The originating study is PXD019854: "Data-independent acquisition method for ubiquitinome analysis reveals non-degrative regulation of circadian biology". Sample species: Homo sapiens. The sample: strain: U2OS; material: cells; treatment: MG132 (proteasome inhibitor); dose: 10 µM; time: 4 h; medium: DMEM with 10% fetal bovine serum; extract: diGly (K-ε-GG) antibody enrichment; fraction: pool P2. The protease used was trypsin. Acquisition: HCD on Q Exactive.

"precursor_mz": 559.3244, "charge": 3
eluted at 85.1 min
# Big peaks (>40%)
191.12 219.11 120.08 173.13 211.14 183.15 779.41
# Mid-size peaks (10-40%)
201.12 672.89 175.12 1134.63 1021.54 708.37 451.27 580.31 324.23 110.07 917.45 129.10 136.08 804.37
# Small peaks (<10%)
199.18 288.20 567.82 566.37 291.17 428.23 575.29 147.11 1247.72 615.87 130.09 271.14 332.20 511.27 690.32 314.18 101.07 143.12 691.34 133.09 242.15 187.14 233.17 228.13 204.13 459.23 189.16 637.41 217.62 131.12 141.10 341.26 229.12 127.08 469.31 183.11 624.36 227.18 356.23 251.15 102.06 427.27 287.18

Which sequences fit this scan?
1. AFLPLLK[GG]AQEYIR: firm

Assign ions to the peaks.
y1 = 175.12; y2 = 288.20; y3 = 451.27; y4 = 580.31; y5 = 708.37; y6 = 779.41; y7 = 1021.54; y7^2 = 511.27; y8 = 1134.63; y8^2 = 567.82; y9 = 1247.72; y9^2 = 624.36; y10^2 = 672.89; b2 = 219.11; b3 = 332.20; y5-NH3 = 691.34; b3-H2O = 314.18; b6-H2O = 637.41; a2 = 191.12; int(LP-CO) = 183.15; int(LL-CO) = 199.18; int(LP) = 211.14; int(LL) = 227.18; int(LPL) = 324.23; int(LK[GG]) = 356.23; int(LK[GG]A) = 427.27; int(LLK[GG]) = 469.31; int(PLLK[GG]) = 566.37; immonium Q = 101.07; immonium E = 102.06; immonium F = 120.08; immonium Y = 136.08

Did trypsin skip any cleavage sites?
None were missed.

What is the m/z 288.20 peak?
The peak at m/z 288.20 is y2: the last 2 residues (IR), charge 1+.